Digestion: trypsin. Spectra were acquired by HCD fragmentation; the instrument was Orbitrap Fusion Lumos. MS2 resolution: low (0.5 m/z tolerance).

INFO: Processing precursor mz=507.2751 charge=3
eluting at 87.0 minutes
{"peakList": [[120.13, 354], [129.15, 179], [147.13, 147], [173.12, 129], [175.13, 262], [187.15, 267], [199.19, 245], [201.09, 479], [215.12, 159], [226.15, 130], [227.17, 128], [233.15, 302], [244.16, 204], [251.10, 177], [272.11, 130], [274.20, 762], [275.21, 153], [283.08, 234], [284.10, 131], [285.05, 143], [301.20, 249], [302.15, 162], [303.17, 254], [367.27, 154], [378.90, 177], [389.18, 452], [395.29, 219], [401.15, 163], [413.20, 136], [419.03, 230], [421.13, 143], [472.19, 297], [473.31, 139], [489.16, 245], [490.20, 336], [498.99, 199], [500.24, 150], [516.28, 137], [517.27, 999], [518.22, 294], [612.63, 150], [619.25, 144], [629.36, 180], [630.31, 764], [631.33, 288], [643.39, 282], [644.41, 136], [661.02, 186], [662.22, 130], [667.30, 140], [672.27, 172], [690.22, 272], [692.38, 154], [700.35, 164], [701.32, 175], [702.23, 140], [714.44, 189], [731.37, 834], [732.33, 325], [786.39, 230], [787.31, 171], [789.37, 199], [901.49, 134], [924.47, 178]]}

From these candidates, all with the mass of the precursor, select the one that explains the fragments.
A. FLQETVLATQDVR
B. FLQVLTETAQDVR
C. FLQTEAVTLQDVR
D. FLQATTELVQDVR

Option C, FLQTEAVTLQDVR. Series b and y, matched ions: 8 for A, 7 for B, 11 for C and 6 for D.

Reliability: confident
Interpreted peaks:
120.13 imm(F)
175.13 y1+
233.15 a2+
274.20 y2+
389.18 y3+ or b3+
395.29 b7++
472.19 b4-H2O+
490.20 b4+
517.27 y4+
518.22 y4+ isotope
619.25 b5+
630.31 y5+
631.33 y5+ isotope
672.27 b6-H2O+
690.22 b6+
731.37 y6+
732.33 y6+ isotope
789.37 b7+
901.49 y8+